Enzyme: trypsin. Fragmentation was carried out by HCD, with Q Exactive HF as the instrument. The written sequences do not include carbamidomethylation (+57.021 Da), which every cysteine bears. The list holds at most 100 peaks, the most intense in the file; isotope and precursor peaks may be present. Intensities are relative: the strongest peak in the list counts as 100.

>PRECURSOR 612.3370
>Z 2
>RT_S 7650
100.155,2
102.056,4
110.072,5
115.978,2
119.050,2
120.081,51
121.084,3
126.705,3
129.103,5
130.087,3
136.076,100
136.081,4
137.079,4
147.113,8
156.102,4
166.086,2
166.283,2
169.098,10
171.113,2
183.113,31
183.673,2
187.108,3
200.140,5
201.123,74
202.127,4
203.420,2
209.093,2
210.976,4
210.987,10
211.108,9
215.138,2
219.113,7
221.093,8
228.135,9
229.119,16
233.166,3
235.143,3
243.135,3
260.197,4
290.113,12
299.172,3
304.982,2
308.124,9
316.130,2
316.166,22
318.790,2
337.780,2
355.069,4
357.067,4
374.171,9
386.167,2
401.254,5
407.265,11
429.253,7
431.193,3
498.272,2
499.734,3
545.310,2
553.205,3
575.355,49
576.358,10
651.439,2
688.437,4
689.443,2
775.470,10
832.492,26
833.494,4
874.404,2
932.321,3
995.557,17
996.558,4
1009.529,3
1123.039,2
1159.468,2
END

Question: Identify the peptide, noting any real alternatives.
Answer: {"EVYGSLPAFLK": "very strong, 99%"}

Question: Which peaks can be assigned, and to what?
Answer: [(102.06, "a1+"), (120.08, "imm(F)"), (121.08, "imm(F) 13C"), (129.10, "y1-H2O+"), (130.09, "y1-NH3+"), (136.08, "imm(Y)"), (137.08, "imm(Y) 13C"), (147.11, "y1+"), (169.10, "PA internal"), (201.12, "a2+"), (202.13, "a2+ 13C"), (211.11, "b2-H2O+"), (219.11, "AF internal"), (221.09, "YG internal"), (229.12, "b2+"), (260.20, "y2+"), (290.11, "YGS-H2O internal"), (308.12, "YGS internal"), (316.17, "PAF internal"), (374.17, "b3-H2O+"), (407.27, "y3+"), (429.25, "LPAF internal"), (431.19, "b4-H2O+"), (575.36, "y5+"), (576.36, "y5+ 13C"), (688.44, "y6+"), (689.44, "y6+ 13C"), (775.47, "y7+"), (832.49, "y8+"), (833.49, "y8+ 13C"), (995.56, "y9+"), (996.56, "y9+ 13C")]

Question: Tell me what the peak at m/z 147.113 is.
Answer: mz=147.113; ion=y1+; description=the last residue (K), charge 1+

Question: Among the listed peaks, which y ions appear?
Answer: y1, y2, y3, y5, y6, y7, y8 and y9.

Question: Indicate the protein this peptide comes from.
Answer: Large neutral amino acids transporter small subunit 1 (SLC7A5, Q01650), residues 122 to 132.